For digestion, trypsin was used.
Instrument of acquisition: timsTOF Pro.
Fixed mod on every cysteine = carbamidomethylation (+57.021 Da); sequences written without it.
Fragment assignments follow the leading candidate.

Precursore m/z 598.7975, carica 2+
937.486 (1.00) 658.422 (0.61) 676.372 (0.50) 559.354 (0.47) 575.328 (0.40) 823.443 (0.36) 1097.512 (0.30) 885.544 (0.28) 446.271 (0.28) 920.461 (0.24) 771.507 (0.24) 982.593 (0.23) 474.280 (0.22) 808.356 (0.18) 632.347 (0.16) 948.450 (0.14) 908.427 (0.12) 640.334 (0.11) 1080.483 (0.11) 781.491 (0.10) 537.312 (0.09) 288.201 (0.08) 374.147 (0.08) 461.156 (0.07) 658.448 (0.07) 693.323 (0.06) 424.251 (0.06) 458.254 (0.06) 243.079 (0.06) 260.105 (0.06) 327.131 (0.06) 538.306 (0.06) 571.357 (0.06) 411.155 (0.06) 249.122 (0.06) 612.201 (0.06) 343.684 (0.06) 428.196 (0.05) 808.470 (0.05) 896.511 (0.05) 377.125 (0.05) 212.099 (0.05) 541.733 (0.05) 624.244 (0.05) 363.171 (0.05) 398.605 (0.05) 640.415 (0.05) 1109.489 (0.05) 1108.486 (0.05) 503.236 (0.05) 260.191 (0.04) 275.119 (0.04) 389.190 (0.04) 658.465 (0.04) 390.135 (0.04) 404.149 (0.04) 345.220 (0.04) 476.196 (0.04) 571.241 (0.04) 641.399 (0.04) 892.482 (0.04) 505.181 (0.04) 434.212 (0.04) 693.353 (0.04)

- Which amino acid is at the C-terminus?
  R (arginine).

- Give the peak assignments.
  y2 +IR at 288.20; y3 +W at 474.28; y4 +T at 575.33; y5 +T at 676.37; y6 +F at 823.44; y7 +N at 937.49; y8 +C at 1097.51; b2 +VC at 260.11; b3 +N at 374.15; y7-17 at 920.46; y8-17 at 1080.48

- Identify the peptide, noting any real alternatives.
  VCNFTTWIR, probability 99%